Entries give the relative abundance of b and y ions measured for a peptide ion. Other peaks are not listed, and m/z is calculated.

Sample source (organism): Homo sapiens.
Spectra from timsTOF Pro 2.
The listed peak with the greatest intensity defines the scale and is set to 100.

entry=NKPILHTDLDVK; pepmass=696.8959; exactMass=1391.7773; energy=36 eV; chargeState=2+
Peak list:
246.181:78 "y2"
474.292:100 "y4"
566.366:58 "b5"
589.319:66 "y5"
690.367:30 "y6"
827.426:51 "y7"
940.510:32 "y8"
1053.594:13 "y9"
1150.647:74 "y10"

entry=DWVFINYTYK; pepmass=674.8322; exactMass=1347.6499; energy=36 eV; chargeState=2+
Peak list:
302.114:100 "b2"
310.176:52 "y2"
401.182:45 "b3"
411.224:53 "y3"
574.287:33 "y4"
688.330:40 "y5"
775.377:36 "b6"
801.414:30 "y6"
948.483:50 "y7"
1039.488:15 "b8"
1047.551:31 "y8"

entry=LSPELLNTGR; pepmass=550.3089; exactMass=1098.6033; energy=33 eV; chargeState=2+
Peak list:
333.188:16 "y3"
427.219:34 "b4"
447.231:29 "y4"
560.315:100 "y5"
673.399:90 "y6"
802.442:70 "y7"
899.495:76 "y8"
986.527:21 "y9"

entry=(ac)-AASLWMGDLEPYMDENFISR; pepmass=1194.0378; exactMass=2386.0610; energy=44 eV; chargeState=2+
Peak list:
272.124:85 "b3"
375.235:56 "y3"
385.208:94 "b4"
522.303:12 "y4"
571.287:53 "b5"
636.346:99 "y5"
702.328:65 "b6"
759.349:60 "b7"
765.389:88 "y6"
874.376:46 "b8"
880.416:67 "y7"
987.460:65 "b9"
1271.573:100 "y10"
1400.615:70 "y11"
1685.748:60 "y14"

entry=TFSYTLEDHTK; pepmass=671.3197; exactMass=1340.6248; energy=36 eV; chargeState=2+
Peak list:
249.123:58 "b2"
336.155:68 "b3"
385.219:36 "y3"
500.246:57 "y4"
600.266:42 "b5"
629.289:91 "y5"
742.373:100 "y6"
843.421:80 "y7"
1006.484:52 "y8"
1093.516:83 "y9"
1094.479:27 "b9"

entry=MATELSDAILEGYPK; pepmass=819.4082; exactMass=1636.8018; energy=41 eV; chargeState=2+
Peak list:
244.166:33 "y2"
304.133:61 "b3"
433.175:40 "b4"
464.250:17 "y4"
546.259:71 "b5"
593.293:78 "y5"
633.291:60 "b6"
706.377:100 "y6"
748.318:59 "b7"
819.355:30 "b8"
819.461:33 "y7"
890.498:39 "y8"
932.439:37 "b9"
1005.525:21 "y9"
1045.523:53 "b10"
1092.557:53 "y10"
1205.641:64 "y11"
1334.684:29 "y12"
1435.731:69 "y13"

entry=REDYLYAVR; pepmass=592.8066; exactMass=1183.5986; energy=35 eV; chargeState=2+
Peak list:
286.151:64 "b2"
401.178:85 "b3"
508.288:50 "y4"
564.241:21 "b4"
621.372:52 "y5"
677.325:66 "b5"
784.435:46 "y6"
840.389:38 "b6"
899.462:100 "y7"
911.426:59 "b7"
1010.494:44 "b8"
1028.505:9 "y8"

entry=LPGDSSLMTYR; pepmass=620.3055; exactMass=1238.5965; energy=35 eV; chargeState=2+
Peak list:
439.230:37 "y3"
570.270:100 "y4"
683.354:92 "y5"
770.387:39 "y6"
857.419:49 "y7"
902.429:18 "b9"
972.445:35 "y8"
1029.467:43 "y9"
1126.520:32 "y10"

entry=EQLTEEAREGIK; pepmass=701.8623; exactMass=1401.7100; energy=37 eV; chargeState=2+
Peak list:
317.218:70 "y3"
602.362:100 "y5"
802.442:42 "y7"
931.484:63 "y8"
1032.532:71 "y9"
1145.616:13 "y10"

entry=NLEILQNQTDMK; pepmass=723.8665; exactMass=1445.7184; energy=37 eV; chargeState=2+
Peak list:
228.134:60 "b2"
357.177:100 "b3"
393.180:68 "y3"
470.261:71 "b4"
494.228:8 "y4"
583.345:57 "b5"
622.286:19 "y5"
736.329:39 "y6"
864.388:54 "y7"
977.472:52 "y8"
1090.556:26 "y9"
1219.599:9 "y10"

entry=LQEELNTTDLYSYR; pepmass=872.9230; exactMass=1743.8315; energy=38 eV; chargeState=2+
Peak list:
242.150:100 "b2"
338.182:25 "y2"
371.193:48 "b3"
425.214:51 "y3"
500.235:54 "b4"
588.278:17 "y4"
701.362:38 "y5"
816.389:14 "y6"
917.436:12 "y7"
929.457:11 "b8"
1018.484:22 "y8"
1132.527:30 "y9"
1245.611:15 "y10"
1374.654:24 "y11"
1503.696:16 "y12"